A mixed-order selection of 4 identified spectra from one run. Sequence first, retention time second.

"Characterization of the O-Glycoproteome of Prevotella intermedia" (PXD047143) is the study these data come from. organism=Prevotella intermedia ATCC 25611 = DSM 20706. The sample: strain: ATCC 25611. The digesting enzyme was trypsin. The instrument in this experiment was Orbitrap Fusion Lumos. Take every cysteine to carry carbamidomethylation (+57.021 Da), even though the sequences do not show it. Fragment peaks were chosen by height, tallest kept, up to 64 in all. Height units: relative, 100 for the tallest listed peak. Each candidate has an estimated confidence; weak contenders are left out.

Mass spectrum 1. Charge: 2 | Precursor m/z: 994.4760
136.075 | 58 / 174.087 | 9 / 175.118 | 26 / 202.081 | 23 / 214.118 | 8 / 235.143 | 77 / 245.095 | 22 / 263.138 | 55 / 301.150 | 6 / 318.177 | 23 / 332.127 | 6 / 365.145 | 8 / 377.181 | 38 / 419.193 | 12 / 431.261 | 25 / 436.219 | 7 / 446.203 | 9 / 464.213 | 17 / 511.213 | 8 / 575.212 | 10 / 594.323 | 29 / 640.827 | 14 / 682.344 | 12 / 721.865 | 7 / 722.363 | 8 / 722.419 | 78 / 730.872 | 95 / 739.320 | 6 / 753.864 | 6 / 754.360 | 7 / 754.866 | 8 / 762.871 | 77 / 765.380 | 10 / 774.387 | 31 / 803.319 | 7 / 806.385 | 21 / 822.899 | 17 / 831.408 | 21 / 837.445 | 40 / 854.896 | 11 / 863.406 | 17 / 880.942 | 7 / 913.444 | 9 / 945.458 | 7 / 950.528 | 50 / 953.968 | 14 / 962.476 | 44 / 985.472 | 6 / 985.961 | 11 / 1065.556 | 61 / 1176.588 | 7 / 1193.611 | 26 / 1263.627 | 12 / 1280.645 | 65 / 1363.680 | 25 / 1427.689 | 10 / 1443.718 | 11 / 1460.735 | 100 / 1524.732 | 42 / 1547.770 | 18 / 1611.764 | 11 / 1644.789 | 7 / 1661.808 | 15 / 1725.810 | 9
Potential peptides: {"YVNSPM[Oxidation]SQDIDKYIE[Methyl]R": 0.85}
Matched peaks:
136.075 | 58 <imm. Y> / 174.087 | 9 <internal NS-CO> / 175.118 | 26 <y1> / 202.081 | 23 <internal NS> / 214.118 | 8 <internal VN> / 235.143 | 77 <a2> / 245.095 | 22 <internal PM[Oxidation]> / 263.138 | 55 <b2> / 301.150 | 6 <y2-NH3> / 318.177 | 23 <y2> / 332.127 | 6 <internal SPM[Oxidation]> / 365.145 | 8 <n/a> / 377.181 | 38 <b3> / 419.193 | 12 <n/a> / 431.261 | 25 <y3> / 436.219 | 7 <a4> / 446.203 | 9 <b4-H2O> / 464.213 | 17 <b4> / 511.213 | 8 <n/a> / 575.212 | 10 <internal PM[Oxidation]SQD> / 594.323 | 29 <y4> / 640.827 | 14 <y10^2> / 682.344 | 12 <n/a> / 721.865 | 7 <n/a> / 722.363 | 8 <n/a> / 722.419 | 78 <y5> / 730.872 | 95 <y12-CH4SO^2> / 739.320 | 6 <n/a> / 753.864 | 6 <y12-H2O^2> / 754.360 | 7 <y12-NH3^2> / 754.866 | 8 <y12-NH3^2 M+1> / 762.871 | 77 <y12^2> / 765.380 | 10 <n/a> / 774.387 | 31 <y13-CH4SO^2> / 803.319 | 7 <n/a> / 806.385 | 21 <y13^2> / 822.899 | 17 <n/a> / 831.408 | 21 <y14-CH4SO^2> / 837.445 | 40 <y6> / 854.896 | 11 <y14-NH3^2> / 863.406 | 17 <y14^2> / 880.942 | 7 <n/a> / 913.444 | 9 <n/a> / 945.458 | 7 <n/a> / 950.528 | 50 <y7> / 953.968 | 14 <n/a> / 962.476 | 44 <parent-CH4SO^2> / 985.472 | 6 <parent-H2O^2> / 985.961 | 11 <parent-NH3^2> / 1065.556 | 61 <y8> / 1176.588 | 7 <y9-NH3> / 1193.611 | 26 <y9> / 1263.627 | 12 <y10-NH3> / 1280.645 | 65 <y10> / 1363.680 | 25 <y11-CH4SO> / 1427.689 | 10 <y11> / 1443.718 | 11 <n/a> / 1460.735 | 100 <y12-CH4SO> / 1524.732 | 42 <y12> / 1547.770 | 18 <y13-CH4SO> / 1611.764 | 11 <y13> / 1644.789 | 7 <n/a> / 1661.808 | 15 <y14-CH4SO> / 1725.810 | 9 <y14>
RT: 34.4 min

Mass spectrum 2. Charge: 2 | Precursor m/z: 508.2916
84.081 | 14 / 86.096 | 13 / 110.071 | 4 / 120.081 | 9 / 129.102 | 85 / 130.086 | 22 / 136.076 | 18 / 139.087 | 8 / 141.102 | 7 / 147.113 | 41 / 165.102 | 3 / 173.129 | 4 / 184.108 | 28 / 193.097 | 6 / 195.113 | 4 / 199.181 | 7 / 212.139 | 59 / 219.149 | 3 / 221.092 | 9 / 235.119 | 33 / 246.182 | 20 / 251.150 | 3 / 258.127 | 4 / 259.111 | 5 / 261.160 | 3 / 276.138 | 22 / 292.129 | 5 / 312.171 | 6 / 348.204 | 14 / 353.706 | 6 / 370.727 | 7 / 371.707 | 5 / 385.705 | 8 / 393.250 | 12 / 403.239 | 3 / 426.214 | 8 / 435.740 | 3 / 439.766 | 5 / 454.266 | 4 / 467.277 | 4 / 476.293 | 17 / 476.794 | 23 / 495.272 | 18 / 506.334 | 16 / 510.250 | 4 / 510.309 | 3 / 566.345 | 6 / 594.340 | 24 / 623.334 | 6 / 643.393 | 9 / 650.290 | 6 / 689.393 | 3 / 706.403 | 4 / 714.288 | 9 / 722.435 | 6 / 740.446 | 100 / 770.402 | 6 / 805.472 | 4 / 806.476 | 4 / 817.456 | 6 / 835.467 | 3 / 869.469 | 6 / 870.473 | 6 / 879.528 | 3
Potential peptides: {"M[Oxidation]KPHLFVK": 0.99}
Matched peaks:
84.081 | 14 <imm. K-NH3> / 86.096 | 13 <imm. L/I> / 110.071 | 4 <imm. H> / 120.081 | 9 <imm. F> / 129.102 | 85 <y1-H2O> / 130.086 | 22 <y1-NH3> / 136.076 | 18 <n/a> / 139.087 | 8 <n/a> / 141.102 | 7 <n/a> / 147.113 | 41 <y1> / 165.102 | 3 <n/a> / 173.129 | 4 <n/a> / 184.108 | 28 <n/a> / 193.097 | 6 <n/a> / 195.113 | 4 <n/a> / 199.181 | 7 <n/a> / 212.139 | 59 <b2-CH4SO> / 219.149 | 3 <n/a> / 221.092 | 9 <n/a> / 235.119 | 33 <n/a> / 246.182 | 20 <y2> / 251.150 | 3 <n/a> / 258.127 | 4 <b2-H2O> / 259.111 | 5 <b2-NH3> / 261.160 | 3 <n/a> / 276.138 | 22 <b2> / 292.129 | 5 <n/a> / 312.171 | 6 <b5^2> / 348.204 | 14 <internal PHL> / 353.706 | 6 <n/a> / 370.727 | 7 <y6^2> / 371.707 | 5 <n/a> / 385.705 | 8 <b6^2> / 393.250 | 12 <y3> / 403.239 | 3 <n/a> / 426.214 | 8 <n/a> / 435.740 | 3 <n/a> / 439.766 | 5 <n/a> / 454.266 | 4 <n/a> / 467.277 | 4 <n/a> / 476.293 | 17 <parent-CH4SO^2> / 476.794 | 23 <n/a> / 495.272 | 18 <internal PHLF> / 506.334 | 16 <y4> / 510.250 | 4 <b4> / 510.309 | 3 <n/a> / 566.345 | 6 <n/a> / 594.340 | 24 <internal PHLFV> / 623.334 | 6 <b5> / 643.393 | 9 <y5> / 650.290 | 6 <n/a> / 689.393 | 3 <n/a> / 706.403 | 4 <b6-CH4SO> / 714.288 | 9 <n/a> / 722.435 | 6 <n/a> / 740.446 | 100 <y6> / 770.402 | 6 <b6> / 805.472 | 4 <b7-CH4SO> / 806.476 | 4 <n/a> / 817.456 | 6 <n/a> / 835.467 | 3 <n/a> / 869.469 | 6 <b7> / 870.473 | 6 <b7 M+1> / 879.528 | 3 <n/a>
RT: 23.2 min

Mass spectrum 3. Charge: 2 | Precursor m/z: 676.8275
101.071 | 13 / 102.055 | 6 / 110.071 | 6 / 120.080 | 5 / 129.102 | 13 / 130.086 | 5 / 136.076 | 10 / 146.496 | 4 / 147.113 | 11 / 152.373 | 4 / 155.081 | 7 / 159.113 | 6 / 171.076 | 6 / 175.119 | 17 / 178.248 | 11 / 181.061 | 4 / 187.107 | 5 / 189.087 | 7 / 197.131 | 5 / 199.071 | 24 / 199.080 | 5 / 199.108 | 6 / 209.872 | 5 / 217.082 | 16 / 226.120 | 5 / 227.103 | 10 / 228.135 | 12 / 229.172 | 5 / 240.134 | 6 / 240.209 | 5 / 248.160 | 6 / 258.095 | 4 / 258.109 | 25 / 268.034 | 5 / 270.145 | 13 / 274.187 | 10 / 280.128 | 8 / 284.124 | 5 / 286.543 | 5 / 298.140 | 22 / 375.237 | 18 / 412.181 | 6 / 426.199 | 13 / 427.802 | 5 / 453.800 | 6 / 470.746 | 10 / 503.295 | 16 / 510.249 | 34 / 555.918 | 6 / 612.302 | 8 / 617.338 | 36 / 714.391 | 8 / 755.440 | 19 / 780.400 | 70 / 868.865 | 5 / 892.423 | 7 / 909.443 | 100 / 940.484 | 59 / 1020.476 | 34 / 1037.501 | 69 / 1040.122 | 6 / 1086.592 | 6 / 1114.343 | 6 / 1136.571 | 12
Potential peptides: {"ESVQEYNQTVR": 0.99}
Matched peaks:
101.071 | 13 <imm. Q> / 102.055 | 6 <a1> / 110.071 | 6 <n/a> / 120.080 | 5 <n/a> / 129.102 | 13 <n/a> / 130.086 | 5 <n/a> / 136.076 | 10 <imm. Y> / 146.496 | 4 <n/a> / 147.113 | 11 <n/a> / 152.373 | 4 <n/a> / 155.081 | 7 <n/a> / 159.113 | 6 <internal SV-CO> / 171.076 | 6 <n/a> / 175.119 | 17 <y1> / 178.248 | 11 <n/a> / 181.061 | 4 <n/a> / 187.107 | 5 <internal SV> / 189.087 | 7 <a2> / 197.131 | 5 <n/a> / 199.071 | 24 <b2-H2O> / 199.080 | 5 <n/a> / 199.108 | 6 <n/a> / 209.872 | 5 <n/a> / 217.082 | 16 <b2> / 226.120 | 5 <n/a> / 227.103 | 10 <n/a> / 228.135 | 12 <internal VQ> / 229.172 | 5 <n/a> / 240.134 | 6 <n/a> / 240.209 | 5 <n/a> / 248.160 | 6 <n/a> / 258.095 | 4 <n/a> / 258.109 | 25 <internal QE> / 268.034 | 5 <n/a> / 270.145 | 13 <n/a> / 274.187 | 10 <y2> / 280.128 | 8 <n/a> / 284.124 | 5 <n/a> / 286.543 | 5 <n/a> / 298.140 | 22 <b3-H2O> / 375.237 | 18 <y3> / 412.181 | 6 <n/a> / 426.199 | 13 <b4-H2O> / 427.802 | 5 <n/a> / 453.800 | 6 <n/a> / 470.746 | 10 <n/a> / 503.295 | 16 <y4> / 510.249 | 34 <y8-H2O^2> / 555.918 | 6 <n/a> / 612.302 | 8 <y10^2> / 617.338 | 36 <y5> / 714.391 | 8 <n/a> / 755.440 | 19 <n/a> / 780.400 | 70 <y6> / 868.865 | 5 <n/a> / 892.423 | 7 <y7-NH3> / 909.443 | 100 <y7> / 940.484 | 59 <n/a> / 1020.476 | 34 <y8-NH3> / 1037.501 | 69 <y8> / 1040.122 | 6 <n/a> / 1086.592 | 6 <n/a> / 1114.343 | 6 <n/a> / 1136.571 | 12 <y9>
RT: 23.2 min

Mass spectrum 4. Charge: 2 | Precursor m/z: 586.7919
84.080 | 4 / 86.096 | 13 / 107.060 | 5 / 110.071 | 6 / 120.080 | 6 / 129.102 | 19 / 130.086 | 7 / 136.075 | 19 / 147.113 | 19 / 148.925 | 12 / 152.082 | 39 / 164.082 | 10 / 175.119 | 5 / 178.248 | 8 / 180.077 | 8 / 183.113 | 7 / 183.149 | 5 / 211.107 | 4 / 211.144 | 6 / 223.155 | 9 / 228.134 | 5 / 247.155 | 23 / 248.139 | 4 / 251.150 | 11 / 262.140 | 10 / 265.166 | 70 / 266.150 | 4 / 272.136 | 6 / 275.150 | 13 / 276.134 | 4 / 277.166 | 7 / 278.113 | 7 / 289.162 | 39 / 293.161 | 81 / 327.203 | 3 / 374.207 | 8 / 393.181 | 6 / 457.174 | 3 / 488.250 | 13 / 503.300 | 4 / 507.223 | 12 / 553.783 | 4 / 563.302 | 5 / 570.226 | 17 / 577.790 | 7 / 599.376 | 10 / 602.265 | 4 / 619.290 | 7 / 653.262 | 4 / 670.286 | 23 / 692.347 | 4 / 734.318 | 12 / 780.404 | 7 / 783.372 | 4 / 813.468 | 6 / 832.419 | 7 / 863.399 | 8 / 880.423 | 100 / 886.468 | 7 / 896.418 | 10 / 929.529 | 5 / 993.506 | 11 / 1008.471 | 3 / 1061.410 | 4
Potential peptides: {"[Acetyl]-HLPIYNMDK": 0.90}
Matched peaks:
84.080 | 4 <imm. K-NH3> / 86.096 | 13 <imm. L/I> / 107.060 | 5 <n/a> / 110.071 | 6 <imm. H> / 120.080 | 6 <n/a> / 129.102 | 19 <y1-H2O> / 130.086 | 7 <y1-NH3> / 136.075 | 19 <imm. Y> / 147.113 | 19 <y1> / 148.925 | 12 <n/a> / 152.082 | 39 <a1> / 164.082 | 10 <n/a> / 175.119 | 5 <n/a> / 178.248 | 8 <n/a> / 180.077 | 8 <b1> / 183.113 | 7 <n/a> / 183.149 | 5 <internal LP-CO> / 211.107 | 4 <n/a> / 211.144 | 6 <internal LP> / 223.155 | 9 <n/a> / 228.134 | 5 <n/a> / 247.155 | 23 <n/a> / 248.139 | 4 <n/a> / 251.150 | 11 <n/a> / 262.140 | 10 <y2> / 265.166 | 70 <a2> / 266.150 | 4 <n/a> / 272.136 | 6 <n/a> / 275.150 | 13 <b2-H2O> / 276.134 | 4 <n/a> / 277.166 | 7 <n/a> / 278.113 | 7 <internal YN> / 289.162 | 39 <n/a> / 293.161 | 81 <b2> / 327.203 | 3 <n/a> / 374.207 | 8 <internal PIY> / 393.181 | 6 <y3> / 457.174 | 3 <n/a> / 488.250 | 13 <y8-H2O^2> / 503.300 | 4 <b4> / 507.223 | 12 <y4> / 553.783 | 4 <n/a> / 563.302 | 5 <n/a> / 570.226 | 17 <n/a> / 577.790 | 7 <parent-H2O^2> / 599.376 | 10 <n/a> / 602.265 | 4 <n/a> / 619.290 | 7 <internal PIYNM> / 653.262 | 4 <y5-NH3> / 670.286 | 23 <y5> / 692.347 | 4 <n/a> / 734.318 | 12 <internal PIYNMD> / 780.404 | 7 <b6> / 783.372 | 4 <y6> / 813.468 | 6 <n/a> / 832.419 | 7 <n/a> / 863.399 | 8 <y7-NH3> / 880.423 | 100 <y7> / 886.468 | 7 <n/a> / 896.418 | 10 <n/a> / 929.529 | 5 <n/a> / 993.506 | 11 <y8> / 1008.471 | 3 <n/a> / 1061.410 | 4 <n/a>
RT: 32.6 min